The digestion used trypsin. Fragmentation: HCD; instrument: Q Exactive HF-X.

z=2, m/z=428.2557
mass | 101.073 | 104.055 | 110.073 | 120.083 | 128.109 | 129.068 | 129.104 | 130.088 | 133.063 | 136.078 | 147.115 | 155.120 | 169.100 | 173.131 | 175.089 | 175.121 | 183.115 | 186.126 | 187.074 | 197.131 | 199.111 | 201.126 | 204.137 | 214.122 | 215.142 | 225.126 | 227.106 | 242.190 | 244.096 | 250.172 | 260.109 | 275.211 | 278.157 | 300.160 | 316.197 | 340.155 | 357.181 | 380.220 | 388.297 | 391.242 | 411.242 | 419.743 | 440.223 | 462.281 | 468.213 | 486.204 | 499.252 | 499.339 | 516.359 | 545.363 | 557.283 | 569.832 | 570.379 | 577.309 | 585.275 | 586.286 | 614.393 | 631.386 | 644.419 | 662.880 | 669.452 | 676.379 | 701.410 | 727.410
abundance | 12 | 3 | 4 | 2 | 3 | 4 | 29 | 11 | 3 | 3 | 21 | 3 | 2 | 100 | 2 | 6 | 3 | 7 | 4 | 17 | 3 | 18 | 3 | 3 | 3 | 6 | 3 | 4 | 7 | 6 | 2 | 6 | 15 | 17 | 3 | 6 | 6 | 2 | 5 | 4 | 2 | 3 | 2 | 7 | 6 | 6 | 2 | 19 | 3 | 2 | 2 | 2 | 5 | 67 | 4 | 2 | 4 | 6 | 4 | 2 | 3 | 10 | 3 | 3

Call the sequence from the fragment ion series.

Taking the precursor at m/z 428.2557 with its charge of 2+, we get a neutral mass of 854.497 Da.

Stepping through the y ions from the C-terminus, beginning from water plus a proton (19.018):
y1 147.115: +128.097 = K
y2 275.211: +128.096 = K
y3 388.297: +113.086 = L/I
y4 516.359: +128.062 = Q
y5 631.386: +115.027 = D
Last y -> MH+ (whole peptide): 224.12 = a gap of unknown composition

b ladder from the N-terminus, baseline proton = 1.007:
b(n) 225.126: +224.119 = a gap of unknown composition
b(n) 340.155: +115.029 = D
b(n) 468.213: +128.058 = Q
Subtract the last b ion from the whole peptide (MH+, less water): 369.28 = a gap of unknown composition

Reading, N- to C-terminus: <224.119>DQLKK (unresolved stretches are given as masses). Any L could be I.

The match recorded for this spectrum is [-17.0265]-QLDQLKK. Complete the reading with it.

[-17.0265]-QL weighs 224.116, for the gap of 224.119.
Calculated mass 854.486 Da; observed 854.497 Da.

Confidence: 0.99
Ions assigned: 147.115 is y1, 275.211 is y2, 388.297 is y3, 516.359 is y4, 631.386 is y5, 316.197 is y5 2+, 225.126 is b2, 340.155 is b3, 468.213 is b4, 129.104 is y1-H2O, 130.088 is y1-NH3, 197.131 is a2, 440.223 is a4, 419.743 is parent-NH3 2+, 101.073 is imm. Q